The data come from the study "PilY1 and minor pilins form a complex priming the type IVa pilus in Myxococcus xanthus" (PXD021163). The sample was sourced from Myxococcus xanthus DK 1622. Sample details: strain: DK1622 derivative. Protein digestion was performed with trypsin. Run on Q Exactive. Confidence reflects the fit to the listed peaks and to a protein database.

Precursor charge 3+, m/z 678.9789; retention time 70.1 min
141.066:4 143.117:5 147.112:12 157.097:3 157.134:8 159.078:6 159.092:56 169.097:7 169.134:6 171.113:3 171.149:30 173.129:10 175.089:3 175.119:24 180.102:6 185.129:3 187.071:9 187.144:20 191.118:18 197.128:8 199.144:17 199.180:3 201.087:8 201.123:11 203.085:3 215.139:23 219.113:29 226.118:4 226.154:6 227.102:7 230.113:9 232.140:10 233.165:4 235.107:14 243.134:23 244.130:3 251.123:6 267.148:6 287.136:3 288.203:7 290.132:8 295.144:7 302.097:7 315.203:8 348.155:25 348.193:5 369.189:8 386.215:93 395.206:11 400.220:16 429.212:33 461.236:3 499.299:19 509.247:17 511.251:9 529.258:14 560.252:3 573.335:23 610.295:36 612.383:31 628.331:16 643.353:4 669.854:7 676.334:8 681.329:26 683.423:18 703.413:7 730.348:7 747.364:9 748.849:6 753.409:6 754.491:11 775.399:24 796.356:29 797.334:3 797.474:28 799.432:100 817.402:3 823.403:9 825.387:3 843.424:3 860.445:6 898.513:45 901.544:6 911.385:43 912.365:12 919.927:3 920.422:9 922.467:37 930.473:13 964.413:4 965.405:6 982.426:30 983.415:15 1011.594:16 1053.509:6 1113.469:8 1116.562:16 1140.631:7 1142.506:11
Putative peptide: ADDKVVFFMADDATNYGR, firm
Formula: C89H131N23O30S
Error: -0.2 ppm
Bond coverage: 15 of 17
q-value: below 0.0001
Protein: Biopolymer transport protein, ExbD/TolR family (MXAN_1446, Q1DCC0)
Location: 105-122
Order taken from the database: A1-D2, K4-V5
Identified fragments:
- 175.119: y_1
- 232.140: y_2
- 395.206: y_3
- 509.247: y_4
- 610.295: y_5
- 681.329: y_6
- 796.356: y_7
- 911.385: y_8
- 982.426: y_9
- 1113.469: y_10
- 187.071: b_2
- 302.097: b_3
- 529.258: b_5
- 628.331: b_6
- 775.399: b_7
- 922.467: b_8
- 1053.509: b_9
- 964.413: y_9-H2O
- 965.405: y_9-NH3
- 511.251: b_5-H2O
- 159.078: a_2
- 287.136: int. ATN
Apparently also in the isolation window: FAELTNALIPGGR (2+, m/z 679.87): b_2 219.113, b_3 348.155, y_4 386.215, b_4 461.236, y_5 499.299, y_6 612.383, b_6 676.334, y_7 683.423, b_7 747.364, y_9 898.513, y_10 1011.594, y_11 1140.631